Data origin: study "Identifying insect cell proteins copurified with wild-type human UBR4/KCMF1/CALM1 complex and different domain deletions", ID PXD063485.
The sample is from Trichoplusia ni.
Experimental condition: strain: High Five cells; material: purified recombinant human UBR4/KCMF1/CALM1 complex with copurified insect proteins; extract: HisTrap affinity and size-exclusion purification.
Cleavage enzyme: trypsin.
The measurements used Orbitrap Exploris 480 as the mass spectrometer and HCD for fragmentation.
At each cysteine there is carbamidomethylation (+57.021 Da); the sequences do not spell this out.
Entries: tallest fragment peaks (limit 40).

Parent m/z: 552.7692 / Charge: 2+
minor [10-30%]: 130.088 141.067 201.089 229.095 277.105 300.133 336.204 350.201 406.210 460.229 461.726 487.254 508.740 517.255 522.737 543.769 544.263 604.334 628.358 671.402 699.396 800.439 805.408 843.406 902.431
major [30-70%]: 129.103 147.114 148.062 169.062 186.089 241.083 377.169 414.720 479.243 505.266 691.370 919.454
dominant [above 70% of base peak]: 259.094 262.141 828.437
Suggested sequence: ANNNSVKDDK
How sure: 0.99
Mods: none
Calculated monoisotopic mass: 1103.5207 Da
Mass error: +2.8 ppm
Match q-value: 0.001
Source protein: RE1-silencing transcription factor-like isoform X4 (LOC113493546, A0A7E5VGK3)
Protein's organism: Trichoplusia ni
Stretches of unproven order: none
Identified fragments: y(1) = 147.114, y(2) = 262.141, y(3) = 377.169, y(4) = 505.266, y(5) = 604.334, y(6) = 691.370, y(7) = 805.408, y(8) = 919.454, y(8)(2+) = 460.229, y(9)(2+) = 517.255, b(2) = 186.089, b(3) = 300.133, b(8) = 843.406, y(1)-18 = 129.103, y(1)-17 = 130.088, y(4)-18 = 487.254, y(8)-17 = 902.431, y(9)-17(2+) = 508.740, b(2)-17 = 169.062, precursor-18(2+) = 543.769, precursor-17(2+) = 544.263, int. NN = 229.095